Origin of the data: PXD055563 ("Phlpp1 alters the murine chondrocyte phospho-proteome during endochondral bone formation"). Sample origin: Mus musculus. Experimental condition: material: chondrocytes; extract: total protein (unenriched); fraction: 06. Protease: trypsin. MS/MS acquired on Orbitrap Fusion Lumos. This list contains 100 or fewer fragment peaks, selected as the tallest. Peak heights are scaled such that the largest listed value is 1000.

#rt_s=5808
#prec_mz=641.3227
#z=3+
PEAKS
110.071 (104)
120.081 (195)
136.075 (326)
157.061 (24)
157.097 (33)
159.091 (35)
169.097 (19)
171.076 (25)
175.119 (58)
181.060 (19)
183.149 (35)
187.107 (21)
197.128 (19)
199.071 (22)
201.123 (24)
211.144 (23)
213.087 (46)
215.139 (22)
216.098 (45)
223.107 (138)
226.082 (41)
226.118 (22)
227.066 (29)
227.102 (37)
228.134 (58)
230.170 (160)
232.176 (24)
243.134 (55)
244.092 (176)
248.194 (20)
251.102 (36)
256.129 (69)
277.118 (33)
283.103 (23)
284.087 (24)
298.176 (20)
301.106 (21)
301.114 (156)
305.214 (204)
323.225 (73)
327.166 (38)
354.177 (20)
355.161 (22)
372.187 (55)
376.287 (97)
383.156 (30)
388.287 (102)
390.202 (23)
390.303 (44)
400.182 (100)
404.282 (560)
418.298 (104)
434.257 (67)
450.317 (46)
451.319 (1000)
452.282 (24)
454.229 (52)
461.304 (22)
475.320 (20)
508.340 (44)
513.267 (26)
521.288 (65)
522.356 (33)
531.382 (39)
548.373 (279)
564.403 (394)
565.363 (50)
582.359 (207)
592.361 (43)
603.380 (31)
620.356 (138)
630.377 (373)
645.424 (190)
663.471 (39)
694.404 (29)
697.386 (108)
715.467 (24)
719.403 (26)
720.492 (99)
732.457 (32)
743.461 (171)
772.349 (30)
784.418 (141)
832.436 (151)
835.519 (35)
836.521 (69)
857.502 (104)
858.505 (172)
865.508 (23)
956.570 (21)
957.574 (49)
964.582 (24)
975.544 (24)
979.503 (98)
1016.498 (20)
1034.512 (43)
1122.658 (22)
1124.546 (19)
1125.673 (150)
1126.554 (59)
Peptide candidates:
* NEGVIEFVSYSDMK[+304.2071], 99%
Modified residues: a TMTpro tag on K14; Elemental formula: C79[13C]7H133N17[15N]2O28S; Error: -0.1 ppm; Explained intensity: 35%; Backbone bonds with an ion: 9 of 13; Taxon: Mus musculus; Measured neutral mass: 1920.946 Da; Stretches of unproven order: N1-E2, E6-V8, S9-Y10
What each peak is:
imm F: 120.081
imm Y: 136.075
a2: 216.098
b2-H2O: 226.082
b2-NH3: 227.066
b2: 244.092
b3-H2O: 283.103
b3-NH3: 284.087
b3: 301.114
tag ion: 305.214
a4: 372.187
b4-NH3: 383.156
int IEF: 390.202
b4: 400.182
y1: 451.319
b5: 513.267
y2: 582.359
y3: 697.386
b7-NH3: 772.349
y4: 784.418
y6-H2O: 1016.498
y6: 1034.512